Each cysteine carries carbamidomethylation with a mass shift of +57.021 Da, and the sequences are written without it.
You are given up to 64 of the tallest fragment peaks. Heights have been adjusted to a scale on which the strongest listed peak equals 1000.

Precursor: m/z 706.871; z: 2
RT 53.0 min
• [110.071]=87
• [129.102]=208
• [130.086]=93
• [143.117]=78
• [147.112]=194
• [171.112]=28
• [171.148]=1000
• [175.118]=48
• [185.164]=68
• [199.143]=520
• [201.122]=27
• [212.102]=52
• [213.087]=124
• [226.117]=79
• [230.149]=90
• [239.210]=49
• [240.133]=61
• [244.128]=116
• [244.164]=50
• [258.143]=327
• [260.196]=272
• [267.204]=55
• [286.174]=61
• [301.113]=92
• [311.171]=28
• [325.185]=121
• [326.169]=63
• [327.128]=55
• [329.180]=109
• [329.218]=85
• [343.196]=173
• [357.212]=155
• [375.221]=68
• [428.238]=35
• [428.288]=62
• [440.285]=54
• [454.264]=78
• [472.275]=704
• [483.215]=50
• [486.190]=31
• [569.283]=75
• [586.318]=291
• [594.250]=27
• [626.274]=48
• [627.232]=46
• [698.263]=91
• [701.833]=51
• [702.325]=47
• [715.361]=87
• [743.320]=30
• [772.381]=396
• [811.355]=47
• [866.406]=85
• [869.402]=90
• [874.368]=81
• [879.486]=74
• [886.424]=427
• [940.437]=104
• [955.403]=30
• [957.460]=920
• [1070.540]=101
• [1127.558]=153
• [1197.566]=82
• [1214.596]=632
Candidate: VVSGIANGENPDLK, probability 0.99
Mods: none; Matched intensity: 84%; Bond coverage: 12 of 13; Protein: NCAM (MEDL_9544, A0A8S3QLI7); Location: 37-50; Organism: Mytilus edulis; Precursor neutral mass: 1411.727 Da
Peak assignments: 129.102: y1-H2O, 130.086: y1-NH3, 143.117: GI-CO internal, 147.112: y1, 171.112: GI internal, 171.148: a2, 199.143: b2, 212.102: NP internal, 213.087: PD internal, 226.117: VSG-H2O internal, 240.133: SGI-H2O internal, 244.128: VSG internal, 258.143: SGI internal, 260.196: y2, 286.174: b3, 301.113: NGE internal, 325.185: b4-H2O, 326.169: PDL internal, 327.128: NPD internal, 329.180: SGIA internal, 343.196: b4, 357.212: y3-H2O, 375.221: y3, 454.264: y4-H2O, 472.275: y4, 586.318: y5, 715.361: y6, 772.381: y7, 869.402: y8-NH3, 886.424: y8, 940.437: y9-NH3, 957.460: y9, 1070.540: y10, 1127.558: y11, 1197.566: y12-NH3, 1214.596: y12

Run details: The sample derives from Mytilus edulis. Recorded for this sample: material: digestive gland mitochondria; extract: phosphoprotein enrichment; treatment: normoxic control. Protease for the digest: trypsin. Mass spectrometer used: Q Exactive.